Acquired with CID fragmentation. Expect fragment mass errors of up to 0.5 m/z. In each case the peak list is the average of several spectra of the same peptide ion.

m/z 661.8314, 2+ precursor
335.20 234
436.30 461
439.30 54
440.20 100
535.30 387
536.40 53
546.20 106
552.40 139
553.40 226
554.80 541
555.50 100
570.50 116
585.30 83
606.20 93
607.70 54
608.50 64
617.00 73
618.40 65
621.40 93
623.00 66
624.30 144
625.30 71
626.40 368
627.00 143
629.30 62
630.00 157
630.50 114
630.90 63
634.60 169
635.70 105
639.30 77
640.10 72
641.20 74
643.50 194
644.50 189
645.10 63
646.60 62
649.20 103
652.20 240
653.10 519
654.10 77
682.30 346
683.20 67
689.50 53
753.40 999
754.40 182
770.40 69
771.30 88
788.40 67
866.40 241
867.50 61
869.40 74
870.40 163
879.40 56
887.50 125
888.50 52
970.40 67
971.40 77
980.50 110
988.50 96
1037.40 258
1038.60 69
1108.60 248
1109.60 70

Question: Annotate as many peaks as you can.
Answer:
335.20,y2
436.30,y3
535.30,y4
682.30,y5
753.40,y6
866.40,y7
980.50,y8
1037.40,y9
1108.60,y10
554.80,y10²⁺
570.50,b6
788.40,b8
887.50,b9
988.50,b10
439.30,b5-H2O
440.20,b5-NH3
552.40,b6-H2O
553.40,b6-NH3
624.30,b7-NH3
770.40,b8-H2O
869.40,b9-H2O
870.40,b9-NH3
653.10,precursor-H2O²⁺
536.40,y4 iso1
625.30,b7-NH3 iso1
683.20,y5 iso1
754.40,y6 iso1
867.50,y7 iso1
888.50,b9 iso1
1038.60,y9 iso1
1109.60,y10 iso1

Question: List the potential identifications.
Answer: {"TLAGNLAM(+15.99)VTC(+57.02)R": "99%"}

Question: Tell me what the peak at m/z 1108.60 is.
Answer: At m/z 1108.60 the ion is y10, which denotes the last 10 residues (AGNLAMVTCR), charge 1+.

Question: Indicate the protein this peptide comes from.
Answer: General negative regulator of transcription subunit 1 (not1, P87112), residues 1189 to 1200.